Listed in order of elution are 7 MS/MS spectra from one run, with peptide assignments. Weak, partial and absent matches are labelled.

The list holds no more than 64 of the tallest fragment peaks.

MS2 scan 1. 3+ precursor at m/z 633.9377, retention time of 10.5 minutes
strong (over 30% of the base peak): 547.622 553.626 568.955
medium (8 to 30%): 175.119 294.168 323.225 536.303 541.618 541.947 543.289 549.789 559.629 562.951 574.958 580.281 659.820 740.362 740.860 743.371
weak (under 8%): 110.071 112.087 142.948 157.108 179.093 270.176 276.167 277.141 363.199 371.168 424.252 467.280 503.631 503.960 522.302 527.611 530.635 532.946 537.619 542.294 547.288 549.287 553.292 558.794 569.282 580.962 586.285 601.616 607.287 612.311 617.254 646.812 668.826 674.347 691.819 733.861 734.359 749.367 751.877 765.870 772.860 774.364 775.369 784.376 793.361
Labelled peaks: 175.119 = y1 +R; 276.167 = y2 +T; 363.199 = y3 +S; 607.287 = y5 +PM[Oxidation]; 157.108 = y1-H2O; 543.289 = y5-CH4SO; 646.812 = b8-H3PO4^2; 110.071 = immonium H; 112.087 = immonium R-NH3
Best hit: [TMTpro]-RHSHS[Phospho]HS[Phospho]PM[Oxidation]STR (confidence 0.65); else [TMTpro]-RHS[Phospho]HSHS[Phospho]PM[Oxidation]STR (confidence 0.15); else [TMTpro]-RHS[Phospho]HS[Phospho]HSPM[Oxidation]STR (confidence 0.05)
Source protein: Transformer-2 protein homolog beta (TRA2B, P62995); Protein's organism: Homo sapiens

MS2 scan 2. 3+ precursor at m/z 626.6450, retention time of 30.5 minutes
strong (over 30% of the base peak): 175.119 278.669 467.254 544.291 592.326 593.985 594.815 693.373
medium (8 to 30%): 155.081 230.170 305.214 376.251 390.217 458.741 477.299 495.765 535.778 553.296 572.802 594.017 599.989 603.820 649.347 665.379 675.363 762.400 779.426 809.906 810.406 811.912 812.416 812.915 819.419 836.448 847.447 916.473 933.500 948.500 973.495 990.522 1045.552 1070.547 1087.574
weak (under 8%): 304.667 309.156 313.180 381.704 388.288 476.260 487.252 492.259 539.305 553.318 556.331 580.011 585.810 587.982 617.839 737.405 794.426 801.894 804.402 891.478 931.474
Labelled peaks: 175.119 = y1 +R; 556.331 = y4 +PQR; 278.669 = y4^2; 376.251 = b1 +[TMTpro]-A; 477.299 = b2 +T; 592.326 = b3 +D; 693.373 = b4 +T; 847.447 = b6 +PG; 539.305 = y4-NH3; 313.180 = y5-H3PO4^2; 779.426 = y7-H3PO4; 390.217 = y7-H3PO4^2; 836.448 = y8-H3PO4; 933.500 = y9-H3PO4; 467.254 = y9-H3PO4^2; 990.522 = y10-H3PO4; 495.765 = y10-H3PO4^2; 1087.574 = y11-H3PO4; 544.291 = y11-H3PO4^2; 594.815 = y12-H3PO4^2; 675.363 = b4-H2O; 665.379 = a4; 593.985 = prec-H3PO4^3; 155.081 = internal PG; 309.156 = internal PGPG; 305.214 = cleaved tag
Best hit: [TMTpro]-ATDTPGPGPGS[Phospho]PQRR (confidence 0.99)
Precursor mass error: +0.8 ppm; Source protein: Voltage-dependent T-type calcium channel subunit alpha-1H (CACNA1H, O95180); Protein's organism: Homo sapiens

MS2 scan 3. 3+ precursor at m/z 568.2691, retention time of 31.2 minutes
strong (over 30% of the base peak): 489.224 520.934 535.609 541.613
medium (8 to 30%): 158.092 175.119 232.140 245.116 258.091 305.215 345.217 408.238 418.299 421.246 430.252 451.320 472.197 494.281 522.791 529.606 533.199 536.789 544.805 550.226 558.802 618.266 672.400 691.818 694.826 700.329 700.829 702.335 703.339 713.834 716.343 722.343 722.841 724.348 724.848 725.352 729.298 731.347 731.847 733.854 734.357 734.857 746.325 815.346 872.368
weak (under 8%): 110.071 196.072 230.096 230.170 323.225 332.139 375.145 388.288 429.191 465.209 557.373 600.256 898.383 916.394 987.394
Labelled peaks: 175.119 = y1 +R; 232.140 = y2 +G; 489.224 = y4 +PC[Carbamidomethyl]; 245.116 = y4^2; 618.266 = y5 +E; 746.325 = y6 +Q; 418.299 = b1 +[TMTpro]-I; 345.217 = b3^2 +RD; 158.092 = y1-NH3; 375.145 = y3-NH3; 472.197 = y4-NH3; 600.256 = y5-H2O; 729.298 = y6-NH3; 815.346 = y7-H3PO4; 916.394 = y8-H3PO4; 557.373 = b2-NH3; 672.400 = b3-NH3; 430.252 = b5-H3PO4^2; 494.281 = b6-H3PO4^2; 558.802 = b7-H3PO4^2; 535.609 = prec-H3PO4^3; 305.215 = cleaved tag
Best hit: [TMTpro]-IRDTS[Phospho]QEPC[Carbamidomethyl]GR (confidence 0.98)
Precursor mass error: +1.4 ppm; Source protein: Ankyrin-3 (ANK3, Q12955); Protein's organism: Homo sapiens

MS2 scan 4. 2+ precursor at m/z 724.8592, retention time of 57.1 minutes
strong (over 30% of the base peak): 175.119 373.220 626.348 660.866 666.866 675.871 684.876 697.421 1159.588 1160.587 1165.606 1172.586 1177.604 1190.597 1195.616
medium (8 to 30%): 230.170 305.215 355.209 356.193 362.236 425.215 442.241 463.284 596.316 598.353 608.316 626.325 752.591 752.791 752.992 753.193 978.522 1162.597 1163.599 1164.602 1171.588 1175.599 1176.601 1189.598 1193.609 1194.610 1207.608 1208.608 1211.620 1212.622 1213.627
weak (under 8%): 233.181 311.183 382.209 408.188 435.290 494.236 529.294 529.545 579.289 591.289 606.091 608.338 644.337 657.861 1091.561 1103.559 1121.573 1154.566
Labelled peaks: 175.119 = y1 +R; 373.220 = y3 +PT; 362.236 = b1 +[TMTpro]-G; 463.284 = b2 +T; 626.348 = b3 +Y; 355.209 = y3-H2O; 356.193 = y3-NH3; 442.241 = y4-H3PO4; 626.325 = y6-H3PO4; 608.338 = b3-H2O; 978.522 = b7-H3PO4; 435.290 = a2; 598.353 = a3; 675.871 = prec-H3PO4^2; 305.215 = cleaved tag
Best hit: [TMTpro]-GTYVPSS[Phospho]PTR (confidence 0.95)
Precursor mass error: +0.4 ppm; Source protein: WD repeat domain phosphoinositide-interacting protein 2 (WIPI2, Q9Y4P8); Protein's organism: Homo sapiens

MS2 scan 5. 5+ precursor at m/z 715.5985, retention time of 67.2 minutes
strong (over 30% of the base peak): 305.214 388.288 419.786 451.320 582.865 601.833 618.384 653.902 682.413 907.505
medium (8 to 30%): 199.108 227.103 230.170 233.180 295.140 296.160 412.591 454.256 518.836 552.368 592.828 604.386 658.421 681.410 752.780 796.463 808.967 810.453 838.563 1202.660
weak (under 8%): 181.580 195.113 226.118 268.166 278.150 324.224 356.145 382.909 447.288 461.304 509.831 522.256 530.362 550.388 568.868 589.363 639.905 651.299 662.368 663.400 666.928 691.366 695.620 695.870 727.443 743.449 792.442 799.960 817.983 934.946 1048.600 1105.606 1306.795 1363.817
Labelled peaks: 451.320 = y1 +K[TMTpro]; 552.368 = y2 +T; 681.410 = y3 +E; 810.453 = y4 +E; 907.505 = y5 +P; 454.256 = y5^2; 1105.606 = y7 +PT; 1202.660 = y8 +P; 601.833 = y8^2; 817.983 = y9^2 +K[TMTpro]; 838.563 = b2 +[TMTpro]-TK[TMTpro]; 419.786 = b2^2; 518.836 = b4^2 +PT; 582.865 = b5^2 +Q; 618.384 = b6^2 +A; 1306.795 = b7 +A; 653.902 = b7^2; 1363.817 = b8 +G; 682.413 = b8^2; 663.400 = y3-H2O; 792.442 = y4-H2O; 592.828 = y8-H2O^2; 509.831 = b4-H2O^2; 808.967 = b11-H3PO4^2; 195.113 = internal PP; 199.108 = internal PT; 226.118 = internal PQ; 227.103 = internal PE; 278.150 = internal PPT-H2O; 296.160 = internal PPT; 356.145 = internal PEE; 522.256 = internal PPTPE; 530.362 = internal K[TMTpro]P; 651.299 = internal PPTPEE; 658.421 = internal PQK[TMTpro]; 305.214 = cleaved tag
Best hit: [TMTpro]-TK[TMTpro]PTQAAGPSS[Phospho]PQK[TMTpro]PPTPEETK[TMTpro] (confidence 0.75); else [TMTpro]-TK[TMTpro]PTQAAGPS[Phospho]SPQK[TMTpro]PPTPEETK[TMTpro] (confidence 0.20)
Source protein: DNA repair protein XRCC1 (XRCC1, P18887); Protein's organism: Homo sapiens

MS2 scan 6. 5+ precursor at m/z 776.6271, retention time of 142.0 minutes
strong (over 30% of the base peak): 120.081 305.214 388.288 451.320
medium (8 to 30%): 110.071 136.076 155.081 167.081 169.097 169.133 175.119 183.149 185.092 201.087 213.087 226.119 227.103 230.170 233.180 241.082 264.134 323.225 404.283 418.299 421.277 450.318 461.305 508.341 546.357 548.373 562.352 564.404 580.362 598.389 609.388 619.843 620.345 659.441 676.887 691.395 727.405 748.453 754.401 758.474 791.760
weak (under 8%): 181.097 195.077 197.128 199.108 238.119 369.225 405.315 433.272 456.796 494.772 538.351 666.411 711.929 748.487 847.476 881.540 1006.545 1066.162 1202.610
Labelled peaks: 451.320 = y1 +K[TMTpro]; 508.341 = y2 +G; 609.388 = y3 +T; 666.411 = y4 +G; 369.225 = y5^2 +A; 1006.545 = y8 +PDG; 418.299 = b1 +[TMTpro]-I; 546.357 = b2 +Q; 659.441 = b3 +I; 494.772 = y8-H2O^2; 120.081 = immonium F; 305.214 = cleaved tag
Best hit: [TMTpro]-IQIVT[Phospho]AVDASGSPK[TMTpro]QQFILTSPDGAGTGK[TMTpro] (confidence 0.85); else something unlisted (confidence 0.15)
Precursor mass error: -0.5 ppm; Source protein: Nuclear receptor subfamily 2 group C member 2 (NR2C2, P49116); Protein's organism: Homo sapiens

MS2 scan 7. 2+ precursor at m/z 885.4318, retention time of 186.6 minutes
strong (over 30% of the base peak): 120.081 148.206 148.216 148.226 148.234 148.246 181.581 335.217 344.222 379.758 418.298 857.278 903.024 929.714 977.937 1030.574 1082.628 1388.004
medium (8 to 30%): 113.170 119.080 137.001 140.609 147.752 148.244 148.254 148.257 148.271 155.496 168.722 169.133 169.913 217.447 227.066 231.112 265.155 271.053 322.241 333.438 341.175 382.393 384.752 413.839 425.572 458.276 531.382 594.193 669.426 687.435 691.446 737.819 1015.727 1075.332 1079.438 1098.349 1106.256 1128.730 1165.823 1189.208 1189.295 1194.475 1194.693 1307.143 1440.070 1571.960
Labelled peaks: 265.155 = y2 +FV; 418.298 = b1 +[TMTpro]-L; 531.382 = b2 +I; 687.435 = b4-H3PO4; 1030.574 = b7-H3PO4; 120.081 = immonium F
Best hit: [TMTpro]-LISS[Phospho]VEDFTEFV (confidence 0.50); else [TMTpro]-LIS[Phospho]SVEDFTEFV (confidence 0.40)
Source protein: Tuberin (TSC2, P49815); Protein's organism: Homo sapiens

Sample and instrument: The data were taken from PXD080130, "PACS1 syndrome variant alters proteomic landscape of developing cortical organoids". Organism: Homo sapiens. Experimental condition: material: cortical organoids. Digest: trypsin. For these measurements the instrument was Orbitrap Fusion Lumos and fragmentation was done by HCD.